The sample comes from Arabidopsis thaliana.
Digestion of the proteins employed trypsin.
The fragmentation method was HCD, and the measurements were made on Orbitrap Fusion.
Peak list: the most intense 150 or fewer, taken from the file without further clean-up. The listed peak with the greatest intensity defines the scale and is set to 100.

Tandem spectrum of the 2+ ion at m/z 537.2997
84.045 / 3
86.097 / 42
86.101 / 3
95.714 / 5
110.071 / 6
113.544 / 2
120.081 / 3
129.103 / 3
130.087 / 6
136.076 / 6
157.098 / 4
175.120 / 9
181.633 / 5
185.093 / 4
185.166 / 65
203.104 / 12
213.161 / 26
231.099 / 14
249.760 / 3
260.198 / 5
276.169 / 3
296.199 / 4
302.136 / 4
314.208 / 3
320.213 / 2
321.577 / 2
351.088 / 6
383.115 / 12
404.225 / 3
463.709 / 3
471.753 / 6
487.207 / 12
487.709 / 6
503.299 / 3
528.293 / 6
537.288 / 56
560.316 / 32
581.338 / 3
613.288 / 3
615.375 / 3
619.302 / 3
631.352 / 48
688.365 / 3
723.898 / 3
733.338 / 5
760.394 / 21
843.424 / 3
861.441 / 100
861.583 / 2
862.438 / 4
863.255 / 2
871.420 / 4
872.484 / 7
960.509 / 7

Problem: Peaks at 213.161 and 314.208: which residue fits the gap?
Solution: The step is 101.047; threonine (T) has residue mass 101.048 and matches it.

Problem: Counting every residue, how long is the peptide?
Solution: 10 residues long.

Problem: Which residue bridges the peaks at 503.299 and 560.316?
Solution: The residue matching the gap of 57.017 is glycine (G), residue mass 57.021.

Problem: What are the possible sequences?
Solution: IVTEAGVQTR
Probability correct: 99%
Could also be: nothing close

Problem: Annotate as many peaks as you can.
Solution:
175.120: y1 +R
276.169: y2 +T
404.225: y3 +Q
503.299: y4 +V
560.316: y5 +G
631.352: y6 +A
760.394: y7 +E
861.441: y8 +T
960.509: y9 +V
213.161: b2 +IV
314.208: b3 +T
843.424: y8-18
471.753: y9-18^2
296.199: b3-18
185.166: a2
528.293: precursor-18^2
129.103: internal-GV-28
157.098: internal-GV
203.104: internal-TE-28
231.099: internal-TE
302.136: internal-TEA
84.045: imm(E-18)
86.097: imm(L/I)
862.438: y8 iso1

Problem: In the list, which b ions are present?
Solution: b2 and b3.